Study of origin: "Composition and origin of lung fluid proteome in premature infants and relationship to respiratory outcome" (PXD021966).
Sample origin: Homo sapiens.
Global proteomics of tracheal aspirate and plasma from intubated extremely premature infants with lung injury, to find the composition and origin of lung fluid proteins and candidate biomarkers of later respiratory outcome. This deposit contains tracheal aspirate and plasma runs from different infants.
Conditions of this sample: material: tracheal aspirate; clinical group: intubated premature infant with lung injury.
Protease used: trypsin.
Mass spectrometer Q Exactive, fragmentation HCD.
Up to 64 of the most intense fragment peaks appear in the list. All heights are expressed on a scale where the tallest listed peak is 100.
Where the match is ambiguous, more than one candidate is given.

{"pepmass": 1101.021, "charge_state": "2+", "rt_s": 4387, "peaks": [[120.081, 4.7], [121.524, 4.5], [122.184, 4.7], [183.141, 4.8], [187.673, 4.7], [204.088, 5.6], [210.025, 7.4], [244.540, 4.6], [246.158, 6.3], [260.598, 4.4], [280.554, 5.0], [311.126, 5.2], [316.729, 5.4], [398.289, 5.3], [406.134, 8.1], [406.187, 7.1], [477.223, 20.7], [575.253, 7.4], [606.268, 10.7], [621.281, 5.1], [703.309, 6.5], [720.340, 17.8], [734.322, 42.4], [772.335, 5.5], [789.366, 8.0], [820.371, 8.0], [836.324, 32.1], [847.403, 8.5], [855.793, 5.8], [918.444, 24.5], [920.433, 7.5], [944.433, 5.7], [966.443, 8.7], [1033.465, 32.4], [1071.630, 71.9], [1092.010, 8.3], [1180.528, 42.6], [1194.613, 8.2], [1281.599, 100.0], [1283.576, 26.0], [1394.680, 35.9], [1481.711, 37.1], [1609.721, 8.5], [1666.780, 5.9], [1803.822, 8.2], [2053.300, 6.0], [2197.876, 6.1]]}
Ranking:
  VFSSNGQSITFDAIQEAC(cam)AR	confident
Theoretical neutral mass: 2200.0219 Da
Bond coverage: 13 of 19
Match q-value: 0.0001
Order not shown by the fragments: V1-N5, G6-Q7, A19-R20
Fragment ions: 120.08 [imm F] | 246.16 [y_2] | 406.19 [y_3] | 477.22 [y_4] | 575.25 [b_6-NH3] | 606.27 [y_5] | 703.31 [b_7-NH3] | 720.34 [b_7] | 734.32 [y_6] | 789.37 [b_8-H2O] | 847.40 [y_7] | 918.44 [y_8] | 920.43 [b_9] | 1033.47 [y_9] | 1092.01 [precursor-H2O 2+] | 1180.53 [y_10] | 1281.60 [y_11] | 1283.58 [b_12] | 1394.68 [y_12] | 1481.71 [y_13] | 1666.78 [y_15]